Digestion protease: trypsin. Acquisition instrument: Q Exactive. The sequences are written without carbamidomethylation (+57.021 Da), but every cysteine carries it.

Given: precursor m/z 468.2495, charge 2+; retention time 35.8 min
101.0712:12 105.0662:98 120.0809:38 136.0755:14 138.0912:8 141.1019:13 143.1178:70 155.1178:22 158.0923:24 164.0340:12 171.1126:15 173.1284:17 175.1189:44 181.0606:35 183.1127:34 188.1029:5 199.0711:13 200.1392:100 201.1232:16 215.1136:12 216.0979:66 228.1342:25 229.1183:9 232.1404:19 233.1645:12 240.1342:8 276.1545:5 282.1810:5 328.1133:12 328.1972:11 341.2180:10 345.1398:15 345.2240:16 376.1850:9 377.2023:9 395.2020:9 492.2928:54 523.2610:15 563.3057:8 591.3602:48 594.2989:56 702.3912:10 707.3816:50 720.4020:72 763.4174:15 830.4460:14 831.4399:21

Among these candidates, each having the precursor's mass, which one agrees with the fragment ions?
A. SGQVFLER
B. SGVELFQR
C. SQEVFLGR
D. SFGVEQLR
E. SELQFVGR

SQEVFLGR, choice C.

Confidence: near certain, 99%
Identified fragments: 720.4020 -> y6, 143.1178 -> int. LG-CO, 216.0979 -> b2, 492.2928 -> y4, 591.3602 -> y5, 175.1189 -> y1, 120.0809 -> immonium F, 158.0923 -> y1-NH3, 831.4399 -> y7-NH3, 232.1404 -> y2, 201.1232 -> int. EV-CO, 345.2240 -> y3, 345.1398 -> b3, 171.1126 -> int. LG, 830.4460 -> y7-H2O, 199.0711 -> b2-NH3, 215.1136 -> y2-NH3, 101.0712 -> immonium Q, 328.1133 -> b3-NH3, 328.1972 -> y3-NH3, 702.3912 -> y6-H2O, 376.1850 -> int. EVF, 229.1183 -> int. EV, 188.1029 -> a2